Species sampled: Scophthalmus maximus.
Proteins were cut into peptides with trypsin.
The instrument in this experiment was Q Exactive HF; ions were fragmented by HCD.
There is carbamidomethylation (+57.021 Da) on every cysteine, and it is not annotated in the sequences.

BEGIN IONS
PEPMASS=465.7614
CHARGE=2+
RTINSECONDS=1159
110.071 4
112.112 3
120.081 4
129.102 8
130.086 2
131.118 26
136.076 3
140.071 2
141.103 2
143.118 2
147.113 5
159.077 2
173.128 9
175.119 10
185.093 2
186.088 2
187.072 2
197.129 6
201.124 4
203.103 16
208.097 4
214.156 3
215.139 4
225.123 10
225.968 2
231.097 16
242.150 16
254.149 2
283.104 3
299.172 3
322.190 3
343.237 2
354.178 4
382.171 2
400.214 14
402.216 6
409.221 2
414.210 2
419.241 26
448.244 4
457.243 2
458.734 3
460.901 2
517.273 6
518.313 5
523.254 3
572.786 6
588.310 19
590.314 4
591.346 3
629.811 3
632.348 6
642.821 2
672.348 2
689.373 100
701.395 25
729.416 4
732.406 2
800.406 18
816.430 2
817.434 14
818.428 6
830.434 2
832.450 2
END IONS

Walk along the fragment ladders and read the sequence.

The neutral mass calculated from the precursor m/z 465.7614 and charge 2+ is 929.508 Da.

Beginning at water plus a proton (19.018), read the y ions from the C-terminus:
y1 175.119: +156.101 = R
y2 322.190: +147.071 = F
y3 419.241: +97.051 = P
y4 518.313: +99.072 = V
y5 632.348: +114.035 = N
y6 689.373: +57.025 = G
y7 817.434: +128.061 = Q
Last y -> MH+ (whole peptide): 113.08 = L/I

b series (read from the N-terminus; start 1.007, a proton):
b2 242.150: +241.143 = a gap that could be L/I + Q
b3 299.172: +57.022 = G

The peptide matched here is LQGNVPFR; its mass is calculated as 929.508 Da. These steps cannot tell L from I.

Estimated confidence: 99%
Peak annotations: 175.119 [y1], 322.190 [y2], 419.241 [y3], 518.313 [y4], 632.348 [y5], 689.373 [y6], 817.434 [y7], 409.221 [y7++], 242.150 [b2], 299.172 [b3], 402.216 [y3-NH3], 672.348 [y6-NH3], 800.406 [y7-NH3], 225.123 [b2-NH3], 214.156 [a2], 457.243 [precursor-NH3++], 186.088 [int(QG)], 197.129 [int(VP)], 120.081 [imm F]